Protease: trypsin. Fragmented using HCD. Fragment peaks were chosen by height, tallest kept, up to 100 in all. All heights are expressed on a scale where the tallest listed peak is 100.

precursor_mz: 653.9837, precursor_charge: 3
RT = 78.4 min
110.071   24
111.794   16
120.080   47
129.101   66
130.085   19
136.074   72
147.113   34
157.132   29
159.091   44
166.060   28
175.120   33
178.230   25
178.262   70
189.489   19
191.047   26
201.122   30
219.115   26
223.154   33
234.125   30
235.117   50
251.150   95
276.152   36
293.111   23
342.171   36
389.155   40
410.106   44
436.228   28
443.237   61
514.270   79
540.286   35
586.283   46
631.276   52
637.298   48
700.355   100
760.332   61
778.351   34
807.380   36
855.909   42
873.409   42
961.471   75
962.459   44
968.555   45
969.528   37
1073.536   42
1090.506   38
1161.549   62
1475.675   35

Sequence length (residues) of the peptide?
17 residues.

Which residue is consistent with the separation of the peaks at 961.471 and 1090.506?
The gap comes to 129.035. The residue that fits is glutamate (E), residue mass 129.043.

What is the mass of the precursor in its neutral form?
1958.929 Da, the result of (m/z minus 1.00728) times 3.

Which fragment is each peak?
  175.120 y1 +R
  443.237 y4 +NGP
  514.270 y5 +A
  700.355 y6 +W
  961.471 y9 +GGF
  1090.506 y10 +E
  1161.549 y11 +A
  1475.675 y13 +WQ
  251.150 b2 +LH
  342.171 y6-NH3^2
  234.125 b4-H2O^2
  807.380 b14-H2O^2
  223.154 a2
  235.117 internal HP
  110.071 imm. H
  120.080 imm. F
  159.091 imm. W

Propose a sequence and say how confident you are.
LHPHWQAEGGFWANGPR [99%]